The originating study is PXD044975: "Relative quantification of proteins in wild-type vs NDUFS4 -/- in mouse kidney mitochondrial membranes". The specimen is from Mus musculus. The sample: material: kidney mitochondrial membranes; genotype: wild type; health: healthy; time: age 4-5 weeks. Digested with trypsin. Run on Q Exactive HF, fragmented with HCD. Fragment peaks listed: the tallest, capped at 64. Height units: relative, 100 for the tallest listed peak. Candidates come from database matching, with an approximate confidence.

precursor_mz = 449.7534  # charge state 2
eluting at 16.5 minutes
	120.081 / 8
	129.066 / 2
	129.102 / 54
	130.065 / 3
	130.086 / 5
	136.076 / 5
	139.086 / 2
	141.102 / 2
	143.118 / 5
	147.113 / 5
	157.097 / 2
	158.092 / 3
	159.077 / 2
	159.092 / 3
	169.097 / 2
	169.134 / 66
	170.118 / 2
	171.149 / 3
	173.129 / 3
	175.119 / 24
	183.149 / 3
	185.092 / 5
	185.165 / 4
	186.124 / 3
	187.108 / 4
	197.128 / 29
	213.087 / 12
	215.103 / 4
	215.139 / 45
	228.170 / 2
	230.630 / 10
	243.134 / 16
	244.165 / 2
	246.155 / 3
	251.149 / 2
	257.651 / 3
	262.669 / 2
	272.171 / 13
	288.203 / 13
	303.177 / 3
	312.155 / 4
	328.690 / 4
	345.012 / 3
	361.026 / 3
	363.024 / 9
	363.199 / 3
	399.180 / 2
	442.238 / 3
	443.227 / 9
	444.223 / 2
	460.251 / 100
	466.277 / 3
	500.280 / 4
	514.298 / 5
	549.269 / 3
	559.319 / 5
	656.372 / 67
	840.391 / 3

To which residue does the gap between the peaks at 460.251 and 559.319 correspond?
For a gap of 99.068, the match is valine (V), with residue mass 99.068.

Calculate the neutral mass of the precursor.
Subtract 1.00728 from the m/z and multiply the result by 2: 897.492 Da.

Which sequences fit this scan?
LEPVPSTR - 0.99

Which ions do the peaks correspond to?
ion	m/z
internal PS-CO	157.097
y1-NH3	158.092
internal PV-CO	169.134
y1	175.119
internal PS	185.092
internal PV	197.128
a2	215.139
y4++	230.630
b2	243.134
y6++	328.690
y3	363.199
y4-H2O	442.238
y4-NH3	443.227
y4	460.251
y5	559.319
y6	656.372

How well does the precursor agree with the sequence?
A theoretical m/z of 449.7533 puts the error at +0.3 ppm.

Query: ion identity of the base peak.
The ion y4 accounts for m/z 460.251: the last 4 residues (PSTR), charge 1+.